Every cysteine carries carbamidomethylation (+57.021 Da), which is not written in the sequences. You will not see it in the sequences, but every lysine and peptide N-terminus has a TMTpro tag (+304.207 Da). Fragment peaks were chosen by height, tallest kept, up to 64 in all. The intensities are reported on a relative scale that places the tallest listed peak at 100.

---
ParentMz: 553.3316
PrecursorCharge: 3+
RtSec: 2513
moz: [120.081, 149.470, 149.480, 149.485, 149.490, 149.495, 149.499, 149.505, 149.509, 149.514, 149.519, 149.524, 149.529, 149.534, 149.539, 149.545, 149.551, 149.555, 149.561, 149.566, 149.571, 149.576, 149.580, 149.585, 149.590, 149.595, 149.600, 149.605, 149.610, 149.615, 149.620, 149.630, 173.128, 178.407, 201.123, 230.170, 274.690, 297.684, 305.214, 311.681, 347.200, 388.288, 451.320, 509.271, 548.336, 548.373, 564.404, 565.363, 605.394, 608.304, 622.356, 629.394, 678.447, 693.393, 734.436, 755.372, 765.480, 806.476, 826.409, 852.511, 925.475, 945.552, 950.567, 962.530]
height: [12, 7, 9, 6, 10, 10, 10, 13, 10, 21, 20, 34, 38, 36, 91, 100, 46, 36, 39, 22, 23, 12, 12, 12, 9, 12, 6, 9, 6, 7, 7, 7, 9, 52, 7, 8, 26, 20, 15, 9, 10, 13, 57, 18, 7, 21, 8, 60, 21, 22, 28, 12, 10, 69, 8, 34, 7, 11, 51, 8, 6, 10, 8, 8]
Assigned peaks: 451.320 -> y1 +K, 565.363 -> y2 +N, 678.447 -> y3 +L, 765.480 -> y4 +S, 852.511 -> y5 +S, 509.271 -> b2 +M(ox)G, 622.356 -> b3 +L, 693.393 -> b4 +A, 806.476 -> b5 +L, 548.336 -> y2-NH3, 629.394 -> b4-CH4SO, 962.530 -> b7-H2O, 305.214 -> cleaved tag
Top candidate: M(ox)GLALSSLNK
Est. probability: 99%
Modifications: oxidation on M1; Precursor mass error: -0.0 ppm; Matched intensity: 23%; Backbone bonds with an ion: 8 of 9; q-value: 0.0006; Organism: Homo sapiens; Order taken from the database: M1-G2

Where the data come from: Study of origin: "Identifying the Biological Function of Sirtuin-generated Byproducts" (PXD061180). Sample: Homo sapiens. Sample conditions: strain: HCT116; material: cell lysate; extract: soluble fraction after 48-58 °C heat gradient; multiplexed treatments: water control, O-acetyl-ADP-ribose, ADP-ribose, nicotinamide, NAD, AMP (1 mM each). Digested with trypsin. Setup: Orbitrap Fusion Lumos, HCD.